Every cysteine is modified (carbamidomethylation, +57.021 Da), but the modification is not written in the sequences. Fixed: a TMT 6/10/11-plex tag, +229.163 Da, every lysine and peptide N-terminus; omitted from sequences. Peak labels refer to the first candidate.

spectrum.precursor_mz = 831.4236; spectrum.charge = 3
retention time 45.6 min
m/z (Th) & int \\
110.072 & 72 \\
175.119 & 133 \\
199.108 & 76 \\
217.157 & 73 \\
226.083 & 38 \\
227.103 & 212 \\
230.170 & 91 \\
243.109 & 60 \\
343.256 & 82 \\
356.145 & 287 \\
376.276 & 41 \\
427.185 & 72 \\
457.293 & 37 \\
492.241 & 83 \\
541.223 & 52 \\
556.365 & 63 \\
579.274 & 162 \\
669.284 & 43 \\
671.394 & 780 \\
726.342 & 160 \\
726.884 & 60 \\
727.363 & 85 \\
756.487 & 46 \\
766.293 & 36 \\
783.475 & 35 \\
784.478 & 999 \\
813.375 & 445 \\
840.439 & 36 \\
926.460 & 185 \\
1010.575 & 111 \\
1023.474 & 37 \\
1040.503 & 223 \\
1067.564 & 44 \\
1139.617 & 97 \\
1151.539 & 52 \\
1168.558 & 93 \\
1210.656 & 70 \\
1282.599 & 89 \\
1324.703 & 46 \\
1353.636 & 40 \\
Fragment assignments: 175.119 (y1 +R), 492.241 (y4 +STE), 579.274 (y5 +S), 726.342 (y6 +F), 813.375 (y7 +S), 926.460 (y8 +L), 1040.503 (y9 +N), 1168.558 (y10 +Q), 1282.599 (y11 +N), 1353.636 (y12 +A), 343.256 (b1 +I), 457.293 (b2 +N), 556.365 (b3 +V), 671.394 (b4 +D), 784.478 (b5 +I), 1010.575 (b7 +PE), 1139.617 (b8 +E), 1210.656 (b9 +A), 1324.703 (b10 +N), 1023.474 (y9-NH3), 1151.539 (y10-NH3), 756.487 (a5), 199.108 (PE-CO internal), 227.103 (PE internal), 243.109 (NQ internal), 356.145 (PEE internal), 427.185 (PEEA internal), 541.223 (PEEAN internal), 669.284 (PEEANQ internal), 230.170 (cleaved tag)
Top hit: INVDIPEEANQNLSFSSTER - confident
Elemental formula: C103[13C]4H171N28[15N]O39
Precursor error: +3.9 ppm
Backbone bonds with an ion: 16 of 19
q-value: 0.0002
Precursor neutral mass: 2491.249 Da
Order taken from the database: P6-E7, S17-E19

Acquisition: This sample is of Rattus norvegicus origin. Proteins were proteolysed with trypsin. Run on Q Exactive HF, fragmented with HCD.